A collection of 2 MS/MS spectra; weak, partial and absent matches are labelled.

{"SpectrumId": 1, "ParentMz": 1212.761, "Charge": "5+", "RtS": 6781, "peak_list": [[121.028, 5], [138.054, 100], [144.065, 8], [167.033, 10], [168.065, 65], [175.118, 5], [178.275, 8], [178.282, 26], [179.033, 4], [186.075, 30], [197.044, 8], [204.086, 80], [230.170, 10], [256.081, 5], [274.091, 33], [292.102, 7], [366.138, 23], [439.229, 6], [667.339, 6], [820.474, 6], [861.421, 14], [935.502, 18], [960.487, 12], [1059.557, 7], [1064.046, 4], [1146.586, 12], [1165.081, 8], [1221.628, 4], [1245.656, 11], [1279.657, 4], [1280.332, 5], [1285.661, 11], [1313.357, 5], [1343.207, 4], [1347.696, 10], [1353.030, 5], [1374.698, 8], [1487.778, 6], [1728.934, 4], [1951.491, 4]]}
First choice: not identified

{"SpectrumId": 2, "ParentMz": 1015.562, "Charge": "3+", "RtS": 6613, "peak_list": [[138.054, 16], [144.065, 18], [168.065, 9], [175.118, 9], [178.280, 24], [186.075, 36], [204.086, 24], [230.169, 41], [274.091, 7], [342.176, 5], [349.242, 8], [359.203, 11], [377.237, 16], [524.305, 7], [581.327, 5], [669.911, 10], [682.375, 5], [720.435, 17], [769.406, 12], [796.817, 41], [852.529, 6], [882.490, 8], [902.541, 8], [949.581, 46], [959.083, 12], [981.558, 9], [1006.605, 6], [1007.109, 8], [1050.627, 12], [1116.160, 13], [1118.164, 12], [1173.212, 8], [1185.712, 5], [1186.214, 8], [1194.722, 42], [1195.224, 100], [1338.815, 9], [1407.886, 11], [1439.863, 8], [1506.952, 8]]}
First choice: (+229.16)-FFGTSIVK(+229.16)TPPGILLPSR with O-linked sugar of composition HexNAc1Hex1NeuAc1 (+656.228 Da) (unlocalised)
Certainty: high, 90%
Matched peaks: Y0++ 13C 1195.224, y9 949.581, Y0++ 1194.722, tag ion 230.169, Y0+++ 796.817, HexNAc-H2O oxonium 186.075, HexNAc oxonium 204.086, HexNAc fragment oxonium 144.065, b9++ 720.435, HexNAc fragment oxonium 138.054, b1 377.237, b5 769.406, b14++ 959.083, y10 1050.627, y3 359.203, y11 1407.886, b8++ 669.911, b7 981.558, b8 1338.815, y1 175.118, HexNAc-2H2O oxonium 168.065, b6 882.490, b13++ 902.541, b9 1439.863, b15-NH3++ 1007.109, a1 349.242, y12 1506.952, NeuAc-H2O oxonium 274.091, b2 524.305, y8 852.529, y17++ 1006.605, y3-NH3 342.176, b3 581.327, b4 682.375

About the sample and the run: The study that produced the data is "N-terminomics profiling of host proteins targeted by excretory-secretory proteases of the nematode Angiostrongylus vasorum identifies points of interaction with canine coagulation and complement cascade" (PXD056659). The study covers Canis lupus familiaris and Angiostrongylus vasorum. Sample details: material: plasma (citrate); health: healthy; tmt channels: Angiostrongylus vasorum ESP-treated and PBS control, 5 dogs each; extract: post-polymer N-terminal peptides (TAILS). Protein digestion was performed with trypsin. Mass spectrometer Orbitrap Fusion Lumos, fragmentation HCD.